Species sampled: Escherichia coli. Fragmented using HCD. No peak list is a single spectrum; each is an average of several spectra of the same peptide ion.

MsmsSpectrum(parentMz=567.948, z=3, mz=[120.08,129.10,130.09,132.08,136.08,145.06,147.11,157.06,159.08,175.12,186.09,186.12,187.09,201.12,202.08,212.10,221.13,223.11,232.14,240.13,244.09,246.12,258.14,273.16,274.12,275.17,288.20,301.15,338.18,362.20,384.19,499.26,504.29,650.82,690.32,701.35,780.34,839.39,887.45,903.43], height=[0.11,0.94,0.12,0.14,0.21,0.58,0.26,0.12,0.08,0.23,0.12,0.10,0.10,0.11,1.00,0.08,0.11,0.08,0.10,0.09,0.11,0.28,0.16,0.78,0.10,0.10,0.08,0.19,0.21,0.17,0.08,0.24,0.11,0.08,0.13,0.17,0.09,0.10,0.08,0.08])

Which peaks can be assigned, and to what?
[(120.08, "Imm-F"), (129.10, "y1-H2O"), (130.09, "y1-NH3"), (145.06, "b2"), (147.11, "y1"), (201.12, "VT internal"), (202.08, "b3"), (244.09, "QD internal"), (258.14, "y2-NH3"), (273.16, "a4"), (275.17, "y2"), (301.15, "b4"), (362.20, "y3"), (384.19, "b5-H2O"), (499.26, "y4"), (650.82, "y11++"), (701.35, "y12++"), (839.39, "y7")]

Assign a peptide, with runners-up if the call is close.
SGGVTFAAR[Oxidation]PQDHSQK
Confidence in the match: 99%
Close rivals: -

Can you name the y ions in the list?
y1, y2, y3, y4, y7, y11 and y12.

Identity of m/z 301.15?
The peak at m/z 301.15 belongs to b4, i.e. the first 4 residues (SGGV), charge 1+.

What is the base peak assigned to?
The ion b3 accounts for m/z 202.08: the first 3 residues (SGG), charge 1+.

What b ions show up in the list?
b2, b3 and b4.